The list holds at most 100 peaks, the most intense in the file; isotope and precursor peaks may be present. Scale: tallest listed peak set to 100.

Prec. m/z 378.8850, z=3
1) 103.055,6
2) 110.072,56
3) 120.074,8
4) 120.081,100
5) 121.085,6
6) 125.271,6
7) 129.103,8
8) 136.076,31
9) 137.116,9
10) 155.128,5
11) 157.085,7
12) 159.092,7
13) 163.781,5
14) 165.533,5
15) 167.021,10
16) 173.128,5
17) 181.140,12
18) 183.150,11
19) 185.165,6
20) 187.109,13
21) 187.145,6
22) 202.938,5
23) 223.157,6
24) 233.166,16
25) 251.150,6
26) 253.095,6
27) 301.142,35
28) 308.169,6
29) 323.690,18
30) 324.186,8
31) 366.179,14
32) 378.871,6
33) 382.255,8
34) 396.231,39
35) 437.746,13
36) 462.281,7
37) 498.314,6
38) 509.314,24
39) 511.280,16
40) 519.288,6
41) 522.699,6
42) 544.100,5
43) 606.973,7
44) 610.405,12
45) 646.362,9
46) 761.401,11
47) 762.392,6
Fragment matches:
y1 +R[+6.0201]	181.140
y4 +GGT	396.231
y5 +I	509.314
y6++ +H	323.690
y7 +D	761.401
y8++ +L	437.746
y9++ +F	511.280
a2	233.166
internal HI-CO	223.157
internal HI	251.150
internal DH	253.095
internal LDH	366.179
imm. H	110.072
imm. F	120.081
imm. F iso1	121.085
Plausible peptides:
  IFLDHIGGTR[+6.0201]	very strong
Mods: a heavy SILAC label on R10
Calculated monoisotopic mass: 1133.6289 Da
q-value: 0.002
Observed mass: 1133.633 Da

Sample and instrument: The sample material stems from Homo sapiens. Quantitative proteomic characterization of stomach (gastric) cancer cell lines using a SILAC-labelled reference proteome as an internal standard. Several gastric cancer cell lines (SNU-1, SNU-5, SNU-16, MKN-45, MKN-74) were analysed with replicates and peptide fractionation. Conditions of this sample: strain: SNU-16; material: cells; health: stomach cancer; fraction: fraction 6. The digest was prepared with trypsin. Instrument used: Q Exactive. Fragmentation used: HCD.